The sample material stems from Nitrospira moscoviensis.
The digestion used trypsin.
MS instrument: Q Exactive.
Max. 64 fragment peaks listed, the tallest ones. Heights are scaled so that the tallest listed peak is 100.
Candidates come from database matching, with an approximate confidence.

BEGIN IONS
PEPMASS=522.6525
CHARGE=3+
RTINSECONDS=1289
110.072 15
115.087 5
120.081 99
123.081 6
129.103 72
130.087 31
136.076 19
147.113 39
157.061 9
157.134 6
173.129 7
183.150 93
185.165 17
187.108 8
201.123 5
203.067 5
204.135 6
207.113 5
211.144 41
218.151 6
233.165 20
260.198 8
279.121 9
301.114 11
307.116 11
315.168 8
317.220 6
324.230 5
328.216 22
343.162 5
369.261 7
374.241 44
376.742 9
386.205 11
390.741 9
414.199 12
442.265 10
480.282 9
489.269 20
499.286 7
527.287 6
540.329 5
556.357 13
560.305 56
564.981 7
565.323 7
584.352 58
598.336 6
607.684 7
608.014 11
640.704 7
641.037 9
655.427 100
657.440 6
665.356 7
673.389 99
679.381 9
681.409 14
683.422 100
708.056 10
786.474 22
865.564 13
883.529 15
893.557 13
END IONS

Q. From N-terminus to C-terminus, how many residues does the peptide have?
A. 16 amino acid residues.

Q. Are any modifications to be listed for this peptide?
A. The answer is no.

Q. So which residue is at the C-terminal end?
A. K, that is, lysine.

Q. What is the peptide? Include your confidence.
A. {"VLRGTGVPIIADGGIK": "99%"}

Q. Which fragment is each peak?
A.
ion	m/z
y1	147.11
y2	260.20
y3	317.22
y4	374.24
y5	489.27
y6	560.31
y7	673.39
y8	786.47
y9	883.53
y9++	442.27
b3	369.26
b6	584.35
b7	683.42
b8++	390.74
b9	893.56
y1-H2O	129.10
y1-NH3	130.09
a2	185.17
a6	556.36
a7	655.43
a9	865.56
int(PI-CO)	183.15
int(PI)	211.14
int(ADGG)	301.11
int(GTGV)	315.17
int(PII)	324.23
int(DGGI)	343.16

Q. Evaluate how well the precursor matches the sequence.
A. Theory gives m/z 522.6506; the error is then +3.6 ppm.